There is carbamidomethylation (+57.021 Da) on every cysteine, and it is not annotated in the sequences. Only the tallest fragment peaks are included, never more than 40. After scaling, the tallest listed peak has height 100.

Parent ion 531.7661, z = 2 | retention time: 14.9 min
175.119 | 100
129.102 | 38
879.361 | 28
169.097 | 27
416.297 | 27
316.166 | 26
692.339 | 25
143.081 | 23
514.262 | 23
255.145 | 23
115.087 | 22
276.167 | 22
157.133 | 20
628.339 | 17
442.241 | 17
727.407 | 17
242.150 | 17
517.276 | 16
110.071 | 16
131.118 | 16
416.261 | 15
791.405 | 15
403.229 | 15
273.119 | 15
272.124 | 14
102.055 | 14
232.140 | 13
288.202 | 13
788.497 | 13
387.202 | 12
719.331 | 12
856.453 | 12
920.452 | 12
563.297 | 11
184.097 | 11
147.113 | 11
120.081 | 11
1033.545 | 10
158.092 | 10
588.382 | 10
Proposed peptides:
1. AAEVEM[Oxidation]QLR, 0.99
Modifications: oxidation on M6; Chemical formula: C43H75N13O16S; Intensity explained: 43%; Bonds covered: 7 of 8; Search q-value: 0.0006; Organism: Homo sapiens
Fragment ions: y1 +R at 175.12, y2 +L at 288.20, y3 +Q at 416.26, y4 +M[Oxidation] at 563.30, y5 +E at 692.34, y6 +V at 791.41, y7 +E at 920.45, b2 +AA at 143.08, b3 +E at 272.12, y1-NH3 at 158.09, y5-CH4SO at 628.34, y6-CH4SO at 727.41, y6-H2O^2 at 387.20, y7-CH4SO at 856.45, a2 at 115.09, E immonium at 102.06

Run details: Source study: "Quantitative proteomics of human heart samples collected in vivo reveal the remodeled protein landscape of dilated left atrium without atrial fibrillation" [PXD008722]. Taxonomy: Homo sapiens. Recorded for this sample: material: right atrium biopsy; clinical group: mitral valve regurgitation; fraction: 9. Protease: trypsin. Mass spectrometer: Q Exactive. Fragmentation method: HCD.